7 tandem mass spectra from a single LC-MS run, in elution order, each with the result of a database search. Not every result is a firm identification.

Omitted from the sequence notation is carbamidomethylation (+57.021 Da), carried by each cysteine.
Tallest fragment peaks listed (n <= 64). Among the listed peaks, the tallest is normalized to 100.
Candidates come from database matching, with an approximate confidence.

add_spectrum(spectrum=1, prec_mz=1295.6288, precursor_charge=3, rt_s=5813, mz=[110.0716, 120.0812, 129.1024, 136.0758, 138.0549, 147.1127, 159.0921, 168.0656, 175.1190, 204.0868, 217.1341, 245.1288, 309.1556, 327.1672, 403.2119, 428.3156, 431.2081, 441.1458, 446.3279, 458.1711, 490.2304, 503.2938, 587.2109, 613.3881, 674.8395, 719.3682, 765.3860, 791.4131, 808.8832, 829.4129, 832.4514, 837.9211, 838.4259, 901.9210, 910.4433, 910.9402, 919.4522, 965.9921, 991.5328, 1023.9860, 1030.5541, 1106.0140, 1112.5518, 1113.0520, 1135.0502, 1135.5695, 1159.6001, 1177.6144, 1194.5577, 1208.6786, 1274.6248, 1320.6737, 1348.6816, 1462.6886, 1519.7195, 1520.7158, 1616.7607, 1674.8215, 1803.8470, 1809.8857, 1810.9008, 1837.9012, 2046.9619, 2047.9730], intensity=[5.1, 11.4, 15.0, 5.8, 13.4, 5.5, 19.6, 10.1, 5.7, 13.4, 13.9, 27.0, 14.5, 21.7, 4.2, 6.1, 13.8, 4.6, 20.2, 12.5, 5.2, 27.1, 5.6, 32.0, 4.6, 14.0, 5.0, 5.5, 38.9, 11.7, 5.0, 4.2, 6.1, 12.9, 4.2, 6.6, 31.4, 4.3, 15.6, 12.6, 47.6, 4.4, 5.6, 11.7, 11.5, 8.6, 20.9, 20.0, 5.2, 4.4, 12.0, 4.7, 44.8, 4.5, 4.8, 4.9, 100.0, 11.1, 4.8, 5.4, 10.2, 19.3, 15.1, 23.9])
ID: RPPGPASQSLWGNPTQYPFWPGGMDEPTITDLNTR picked at isotope +1
Certainty: good, 90%
Elemental formula: C174H255N47O53S
Calculated mass: 3882.8424 Da
Cleavages seen: 17 of 34
Protein match: Superkiller complex protein 2 (SKIC2, Q15477)
Organism: Homo sapiens
Assignments:
imm(F)	120.0812
imm(Y)	136.0758
imm(W)	159.0921
y1	175.1190
internal-PF-CO	217.1341
internal-PF	245.1288
internal-PTQ-H2O	309.1556
internal-PTQ	327.1672
internal-PFW	431.2081
internal-PGGMD	458.1711
internal-PTQY	490.2304
y4	503.2938
internal-PGGMDE	587.2109
b13^2	674.8395
y6	719.3682
b15-NH3^2	765.3860
b8	791.4131
y15^2	808.8832
b16-NH3^2	829.4129
y7	832.4514
b16^2	837.9211
b16^2+i	838.4259
y16^2	901.9210
b17-H2O^2	910.4433
b17-NH3^2	910.9402
b17^2	919.4522
b10	991.5328
y18^2	1023.9860
y9	1030.5541
y10	1159.6001
b11	1177.6144
y11	1274.6248
a13	1320.6737
b13	1348.6816
y13	1462.6886
y14	1519.7195
y14+i	1520.7158
y15	1616.7607
b16	1674.8215
b17	1837.9012
y18	2046.9619
y18+i	2047.9730

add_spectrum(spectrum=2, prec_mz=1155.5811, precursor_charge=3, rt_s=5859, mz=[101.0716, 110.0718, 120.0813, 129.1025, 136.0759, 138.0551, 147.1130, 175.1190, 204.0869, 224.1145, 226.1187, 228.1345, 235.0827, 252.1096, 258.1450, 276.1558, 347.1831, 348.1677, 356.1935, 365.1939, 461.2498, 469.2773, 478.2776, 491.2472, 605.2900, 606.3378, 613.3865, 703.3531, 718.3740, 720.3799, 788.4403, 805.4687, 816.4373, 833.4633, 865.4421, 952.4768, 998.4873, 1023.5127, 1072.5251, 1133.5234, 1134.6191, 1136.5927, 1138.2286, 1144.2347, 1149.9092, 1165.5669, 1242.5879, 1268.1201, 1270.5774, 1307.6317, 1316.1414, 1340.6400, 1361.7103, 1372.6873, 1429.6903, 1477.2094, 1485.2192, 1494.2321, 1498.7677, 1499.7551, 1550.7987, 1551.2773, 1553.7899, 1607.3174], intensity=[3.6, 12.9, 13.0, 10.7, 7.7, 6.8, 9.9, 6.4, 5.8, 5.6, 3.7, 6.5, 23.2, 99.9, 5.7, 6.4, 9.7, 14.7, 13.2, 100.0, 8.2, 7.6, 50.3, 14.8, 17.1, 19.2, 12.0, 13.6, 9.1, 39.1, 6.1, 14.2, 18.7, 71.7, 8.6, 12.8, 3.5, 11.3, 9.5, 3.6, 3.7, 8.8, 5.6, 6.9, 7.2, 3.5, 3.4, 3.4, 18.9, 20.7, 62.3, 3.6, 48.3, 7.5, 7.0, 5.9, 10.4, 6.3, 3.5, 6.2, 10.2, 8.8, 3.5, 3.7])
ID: NHLIQNIPGFWGQAFQNHPQLASFLNSQEK picked at isotope +1
Certainty: good, 90%
Elemental formula: C158H231N45O44
Calculated mass: 3462.7222 Da
Cleavages seen: 19 of 29
Protein match: Testis-specific Y-encoded-like protein 5 (TSPYL5, Q86VY4)
Organism: Homo sapiens
Assignments:
imm(Q)	101.0716
imm(H)	110.0718
imm(F)	120.0813
y1-H2O	129.1025
y1	147.1130
a2	224.1145
internal-PQ	226.1187
internal-NI	228.1345
b2-NH3	235.0827
b2	252.1096
y2-H2O	258.1450
y2	276.1558
b3-H2O	347.1831
b3-NH3	348.1677
internal-IQN	356.1935
b3	365.1939
b4-NH3	461.2498
internal-LIQN	469.2773
b4	478.2776
y4	491.2472
y5	605.2900
b5	606.3378
b6-NH3	703.3531
y6	718.3740
b6	720.3799
a7	805.4687
b7-NH3	816.4373
b7	833.4633
y7	865.4421
y8	952.4768
y9	1023.5127
y19^2	1072.5251
y10	1136.5927
y20^2	1165.5669
y23-NH3^2	1307.6317
y23^2	1316.1414
y12	1361.7103
y24^2	1372.6873
y26-NH3^2	1485.2192
y13	1498.7677

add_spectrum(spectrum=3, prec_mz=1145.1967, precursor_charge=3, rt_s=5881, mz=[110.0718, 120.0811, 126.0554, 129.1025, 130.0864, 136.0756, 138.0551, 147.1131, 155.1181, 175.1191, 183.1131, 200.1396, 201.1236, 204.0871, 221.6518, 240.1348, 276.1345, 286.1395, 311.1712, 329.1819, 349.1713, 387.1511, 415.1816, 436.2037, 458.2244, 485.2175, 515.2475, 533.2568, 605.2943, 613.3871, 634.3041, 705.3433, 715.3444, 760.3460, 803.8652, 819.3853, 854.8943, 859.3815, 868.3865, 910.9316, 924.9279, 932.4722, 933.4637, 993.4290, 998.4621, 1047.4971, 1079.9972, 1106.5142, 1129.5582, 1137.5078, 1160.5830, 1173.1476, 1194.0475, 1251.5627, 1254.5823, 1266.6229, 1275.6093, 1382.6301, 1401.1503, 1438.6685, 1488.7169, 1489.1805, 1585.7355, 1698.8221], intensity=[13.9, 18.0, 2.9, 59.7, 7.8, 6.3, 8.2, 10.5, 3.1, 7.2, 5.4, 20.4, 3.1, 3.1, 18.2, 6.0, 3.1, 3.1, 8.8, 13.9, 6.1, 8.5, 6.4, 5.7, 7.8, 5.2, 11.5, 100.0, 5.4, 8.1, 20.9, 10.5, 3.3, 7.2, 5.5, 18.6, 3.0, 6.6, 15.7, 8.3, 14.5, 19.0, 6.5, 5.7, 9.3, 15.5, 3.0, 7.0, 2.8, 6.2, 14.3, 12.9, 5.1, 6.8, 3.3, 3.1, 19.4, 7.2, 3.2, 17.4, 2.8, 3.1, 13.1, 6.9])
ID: AKEEFQEMLFEHSELFYDLDLNATPSSDK
Certainty: firm, 99%
Elemental formula: C153H225N35O53S
Calculated mass: 3432.5708 Da
Mass error: -0.7 ppm
Cleavages seen: 23 of 28
Protein match: Rho GTPase-activating protein 5 (ARHGAP5, Q13017)
Organism: Homo sapiens
Assignments:
imm(H)	110.0718
imm(F)	120.0811
y1-H2O	129.1025
y1-NH3	130.0864
imm(Y)	136.0756
y1	147.1131
b2-NH3	183.1131
b2	200.1396
internal-FQ	276.1345
internal-TPS	286.1395
b3-H2O	311.1712
b3	329.1819
y3	349.1713
internal-PSSD	387.1511
y4	436.2037
b4	458.2244
y5-H2O	515.2475
y5	533.2568
b5	605.2943
y6	634.3041
y7	705.3433
b6-H2O	715.3444
b12^2	760.3460
b13^2	803.8652
y8	819.3853
b14-H2O^2	859.3815
b14^2	868.3865
b15^2	924.9279
y9	932.4722
b8	993.4290
b16^2	998.4621
y10	1047.4971
b17^2	1079.9972
b9	1106.5142
b18^2	1137.5078
y11	1160.5830
b19^2	1194.0475
b20^2	1251.5627
y12	1275.6093
b11	1382.6301
y13	1438.6685
y14	1585.7355
y15	1698.8221

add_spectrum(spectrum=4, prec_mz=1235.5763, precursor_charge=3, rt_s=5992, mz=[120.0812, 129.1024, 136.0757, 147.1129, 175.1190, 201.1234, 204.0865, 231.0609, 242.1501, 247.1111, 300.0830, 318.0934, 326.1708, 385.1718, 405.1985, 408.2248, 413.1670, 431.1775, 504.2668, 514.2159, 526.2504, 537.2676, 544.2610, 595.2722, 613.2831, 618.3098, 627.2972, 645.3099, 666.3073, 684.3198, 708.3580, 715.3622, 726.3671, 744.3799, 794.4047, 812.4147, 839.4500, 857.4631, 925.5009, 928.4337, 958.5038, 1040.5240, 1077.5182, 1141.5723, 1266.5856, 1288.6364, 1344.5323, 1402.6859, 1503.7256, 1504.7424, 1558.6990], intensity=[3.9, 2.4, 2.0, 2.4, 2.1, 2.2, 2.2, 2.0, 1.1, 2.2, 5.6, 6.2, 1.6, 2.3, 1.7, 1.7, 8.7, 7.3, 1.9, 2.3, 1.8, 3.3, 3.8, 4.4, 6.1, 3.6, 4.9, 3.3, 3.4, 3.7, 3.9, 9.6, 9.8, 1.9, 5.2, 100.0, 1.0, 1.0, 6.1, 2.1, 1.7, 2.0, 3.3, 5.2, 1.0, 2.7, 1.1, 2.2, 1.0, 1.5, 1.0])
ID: DDSIITVLTGNGDYYSSGNDLTNFTDIPPGGVEEK picked at isotope +1
Certainty: fair, 80%
Not ruled out: DDSIITVLTGN[Deamidated]GDYYSSGNDLTNFTDIPPGGVEEK - speculative, 5%
Protein match: Enoyl-CoA delta isomerase 2 (ECI2, O75521)
Organism: Homo sapiens
Assignments under the best match:
imm(F)	120.0812
y1-H2O	129.1024
imm(Y)	136.0757
y1	147.1129
internal-SI	201.1234
b2	231.0609
b3-H2O	300.0830
b3	318.0934
internal-DIP	326.1708
y3	405.1985
internal-PPGGV	408.2248
b4-H2O	413.1670
b4	431.1775
y4	504.2668
b5-H2O	526.2504
internal-PPGGVE	537.2676
b5	544.2610
y6	618.3098
b6-H2O	627.2972
b6	645.3099
y7	715.3622
b7-H2O	726.3671
b7	744.3799
y8-H2O	794.4047
y8	812.4147
b8-H2O	839.4500
b8	857.4631
y9	925.5009
b9	958.5038
y10	1040.5240
y11	1141.5723
y12	1288.6364
y13	1402.6859
y14	1503.7256

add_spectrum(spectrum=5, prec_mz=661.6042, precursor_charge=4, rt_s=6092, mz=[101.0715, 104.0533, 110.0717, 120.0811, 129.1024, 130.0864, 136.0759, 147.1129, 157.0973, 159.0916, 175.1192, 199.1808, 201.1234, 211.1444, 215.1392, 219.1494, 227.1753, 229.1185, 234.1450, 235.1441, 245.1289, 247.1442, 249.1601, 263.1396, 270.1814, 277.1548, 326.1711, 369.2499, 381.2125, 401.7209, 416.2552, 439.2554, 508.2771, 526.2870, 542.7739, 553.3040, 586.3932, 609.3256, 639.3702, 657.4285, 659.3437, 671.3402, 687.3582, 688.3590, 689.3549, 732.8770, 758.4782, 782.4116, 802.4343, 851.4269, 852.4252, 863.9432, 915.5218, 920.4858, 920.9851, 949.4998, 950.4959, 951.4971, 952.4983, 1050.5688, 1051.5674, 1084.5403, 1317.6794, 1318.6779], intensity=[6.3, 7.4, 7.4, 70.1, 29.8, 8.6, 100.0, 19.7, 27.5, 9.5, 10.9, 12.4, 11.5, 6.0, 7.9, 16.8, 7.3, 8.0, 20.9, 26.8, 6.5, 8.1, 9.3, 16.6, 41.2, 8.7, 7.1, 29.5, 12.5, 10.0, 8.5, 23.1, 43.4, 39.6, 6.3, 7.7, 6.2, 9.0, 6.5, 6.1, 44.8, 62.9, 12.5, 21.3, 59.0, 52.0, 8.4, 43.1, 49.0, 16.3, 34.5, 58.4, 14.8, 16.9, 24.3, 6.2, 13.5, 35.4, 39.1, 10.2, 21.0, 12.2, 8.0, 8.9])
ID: [Acetyl]-LGDLSYLIYVFPDRPKDEVFSK
Certainty: good, 90%
Elemental formula: C125H187N27O36
Calculated mass: 2642.3632 Da
Mass error: +9.3 ppm
Cleavages seen: 11 of 21
Protein match: Signal transducer and activator of transcription 5A (STAT5A, P42229)
Organism: Homo sapiens
Assignments:
imm(F)	120.0811
y1-H2O	129.1024
y1-NH3	130.0864
imm(Y)	136.0759
y1	147.1129
y2	234.1450
y3	381.2125
y9^2	553.3040
y5	609.3256
y11^2	659.3437
y12^2	732.8770
y13^2	782.4116
y14^2	863.9432
y15^2	920.4858
y15^2+i	920.9851
y8	949.4998
y11	1317.6794
y11+i	1318.6779

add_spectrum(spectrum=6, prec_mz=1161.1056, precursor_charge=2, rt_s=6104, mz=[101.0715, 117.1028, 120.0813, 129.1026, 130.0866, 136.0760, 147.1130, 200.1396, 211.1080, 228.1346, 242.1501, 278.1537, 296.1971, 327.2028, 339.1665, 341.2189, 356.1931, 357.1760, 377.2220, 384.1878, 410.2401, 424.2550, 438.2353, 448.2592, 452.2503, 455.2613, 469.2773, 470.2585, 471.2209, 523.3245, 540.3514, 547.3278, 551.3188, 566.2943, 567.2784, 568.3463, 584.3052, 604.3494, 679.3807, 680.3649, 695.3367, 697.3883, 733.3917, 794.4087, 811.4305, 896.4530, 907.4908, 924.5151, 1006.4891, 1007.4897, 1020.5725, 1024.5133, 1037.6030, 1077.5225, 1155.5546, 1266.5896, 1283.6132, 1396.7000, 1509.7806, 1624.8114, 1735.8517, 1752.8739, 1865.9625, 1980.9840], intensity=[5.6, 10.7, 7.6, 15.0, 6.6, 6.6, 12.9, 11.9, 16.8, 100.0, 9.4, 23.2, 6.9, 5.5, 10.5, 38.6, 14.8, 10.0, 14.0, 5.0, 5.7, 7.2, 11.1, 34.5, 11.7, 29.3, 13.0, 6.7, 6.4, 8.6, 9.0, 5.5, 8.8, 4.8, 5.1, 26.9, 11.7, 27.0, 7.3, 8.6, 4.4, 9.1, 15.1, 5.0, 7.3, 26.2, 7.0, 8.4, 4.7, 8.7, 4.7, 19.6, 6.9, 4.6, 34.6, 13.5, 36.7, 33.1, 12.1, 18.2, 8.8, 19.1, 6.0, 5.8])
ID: VQLNIQDLLQMQYEGVAVMK picked at isotope +1
Certainty: good, 90%
Elemental formula: C102H170N26O31S2
Calculated mass: 2319.1967 Da
Cleavages seen: 18 of 19
Protein match: Ras GTPase-activating-like protein IQGAP2 (IQGAP2, Q13576)
Organism: Homo sapiens
Assignments:
imm(Q)	101.0715
y1-H2O	129.1026
y1-NH3	130.0866
imm(Y)	136.0760
y1	147.1130
a2	200.1396
b2-NH3	211.1080
b2	228.1346
internal-QL	242.1501
y2	278.1537
internal-GVAV	327.2028
b3	341.2189
internal-QLN	356.1931
internal-IQD	357.1760
y3	377.2220
b4-NH3	438.2353
y4	448.2592
b4	455.2613
internal-QLNI	469.2773
internal-IQDL	470.2585
internal-NIQD	471.2209
a5	540.3514
y5	547.3278
b5-NH3	551.3188
b5	568.3463
y6	604.3494
b6-NH3	679.3807
y7	733.3917
b7-NH3	794.4087
b7	811.4305
y8	896.4530
b8-NH3	907.4908
b8	924.5151
y9-NH3	1007.4897
b9-NH3	1020.5725
y9	1024.5133
b9	1037.6030
y10	1155.5546
y11-NH3	1266.5896
y11	1283.6132
y12	1396.7000
y13	1509.7806
y14	1624.8114
y15-NH3	1735.8517
y15	1752.8739
y16	1865.9625

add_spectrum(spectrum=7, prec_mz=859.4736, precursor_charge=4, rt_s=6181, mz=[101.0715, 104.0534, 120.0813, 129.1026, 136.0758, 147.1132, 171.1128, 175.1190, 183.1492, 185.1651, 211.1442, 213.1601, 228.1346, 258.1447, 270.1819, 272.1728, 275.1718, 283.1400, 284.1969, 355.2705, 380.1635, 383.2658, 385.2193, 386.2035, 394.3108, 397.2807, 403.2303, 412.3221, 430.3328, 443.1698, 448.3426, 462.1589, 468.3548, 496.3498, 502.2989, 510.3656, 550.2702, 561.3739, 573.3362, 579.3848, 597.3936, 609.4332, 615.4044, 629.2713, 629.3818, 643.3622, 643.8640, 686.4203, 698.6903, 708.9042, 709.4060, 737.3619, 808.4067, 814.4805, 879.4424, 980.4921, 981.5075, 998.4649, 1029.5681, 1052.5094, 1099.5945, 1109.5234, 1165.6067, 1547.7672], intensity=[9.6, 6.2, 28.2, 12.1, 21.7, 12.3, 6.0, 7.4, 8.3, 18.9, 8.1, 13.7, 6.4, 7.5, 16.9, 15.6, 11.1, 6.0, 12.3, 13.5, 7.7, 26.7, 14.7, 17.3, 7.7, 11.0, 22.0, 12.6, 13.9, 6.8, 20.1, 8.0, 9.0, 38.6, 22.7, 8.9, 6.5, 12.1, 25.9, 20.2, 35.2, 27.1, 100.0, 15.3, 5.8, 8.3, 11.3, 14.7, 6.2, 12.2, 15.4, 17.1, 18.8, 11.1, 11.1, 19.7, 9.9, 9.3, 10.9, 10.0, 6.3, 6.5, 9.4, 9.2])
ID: IVGLIIPANCVSPLVNLLSTSDQSQQLAVQQK picked at isotope +1
Certainty: fair, 80%
Not ruled out: IVGLIIPANCVSPLVN[Deamidated]LLSTSDQSQQLAVQQK - speculative, 5%; another sequence or form - speculative, 15%
Protein match: Protein strawberry notch homolog 1 (SBNO1, A3KN83)
Organism: Homo sapiens
Assignments under the best match:
imm(Q)	101.0715
y1-H2O	129.1026
y1	147.1132
a2	185.1651
b2	213.1601
y2-NH3	258.1447
b3	270.1819
y2	275.1718
internal-PAN	283.1400
internal-GLI	284.1969
a4	355.2705
b4	383.2658
y3-H2O	385.2193
y3-NH3	386.2035
internal-GLII	397.2807
y3	403.2303
internal-PANC	443.1698
a5	468.3548
b5	496.3498
y4	502.2989
y5	573.3362
b6	609.4332
internal-PANCVS	629.2713
y6	686.4203
y7	814.4805
y9	1029.5681
y14	1547.7672

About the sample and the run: Species of origin: Homo sapiens. Recorded for this sample: material: kidney tissue; method: LC-MS/MS, Q Exactive HF. Digestion protease: trypsin. The spectra were recorded with HCD fragmentation.